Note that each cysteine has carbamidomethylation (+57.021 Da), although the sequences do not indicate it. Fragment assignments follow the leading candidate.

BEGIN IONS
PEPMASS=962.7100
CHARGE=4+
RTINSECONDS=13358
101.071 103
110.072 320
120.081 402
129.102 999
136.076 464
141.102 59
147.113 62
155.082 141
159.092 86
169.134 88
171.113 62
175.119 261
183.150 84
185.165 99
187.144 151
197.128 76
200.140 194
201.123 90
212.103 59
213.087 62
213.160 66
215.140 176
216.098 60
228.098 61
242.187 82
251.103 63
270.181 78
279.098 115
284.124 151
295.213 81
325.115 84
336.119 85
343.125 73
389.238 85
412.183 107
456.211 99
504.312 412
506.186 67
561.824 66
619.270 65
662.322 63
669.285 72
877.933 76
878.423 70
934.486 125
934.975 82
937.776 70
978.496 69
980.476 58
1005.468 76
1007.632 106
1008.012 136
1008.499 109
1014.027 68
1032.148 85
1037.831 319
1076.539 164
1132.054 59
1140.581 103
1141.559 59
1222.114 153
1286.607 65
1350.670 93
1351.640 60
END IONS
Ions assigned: {"y(1)": 175.119, "y(8)": 1007.632, "y(8)^2+": 504.312, "y(9)^2+": 561.824, "y(14)^2+": 877.933, "y(15)^2+": 934.486, "y(16)^2+": 1008.012, "y(17)^2+": 1076.539, "y(18)^2+": 1140.581, "y(19)^2+": 1222.114, "y(20)^2+": 1286.607, "y(22)^2+": 1350.670, "y(25)^3+": 1005.468, "y(26)^3+": 1037.831, "b(2)": 279.098, "b(3)": 336.119, "y(18)-17^2+": 1132.054, "b(5)-18": 506.186, "b(6)-18": 619.270, "a(2)": 251.103, "int PG": 155.082, "int VP-28": 169.134, "int IV-28": 185.165, "int TI-28": 187.144, "int VP": 197.128, "int IV": 213.160, "int TI": 215.140, "int PGE": 284.124, "int PGEQ": 412.183, "immonium Q": 101.071, "immonium H": 110.072, "immonium F": 120.081, "immonium Y": 136.076}
Putative peptide: YDGSTIVPGEQGAEYQHFIQQCTDDVRLFAFVR isolated at M+1 (very likely, 90%)
PTMs: only the fixed ones
Elemental formula: C171H252N46O54S
Calculated monoisotopic mass: 3845.8108 Da
Matched intensity: 60%
Protein match: Coactosin-like protein (COTL1, Q14019)
Location: 31-63
Neutral mass: 3846.811 Da (M+1 peak)

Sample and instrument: Species: Homo sapiens. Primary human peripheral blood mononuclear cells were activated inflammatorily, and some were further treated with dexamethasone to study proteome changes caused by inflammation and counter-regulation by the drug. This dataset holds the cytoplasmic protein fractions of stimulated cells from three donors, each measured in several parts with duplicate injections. Conditions of this sample: material: peripheral blood mononuclear cells; treatment: inflammatory stimulation; extract: cytoplasmic protein fraction; method: Q Exactive, shotgun LC-MS/MS. Cleavage enzyme: trypsin. Frag. method: HCD.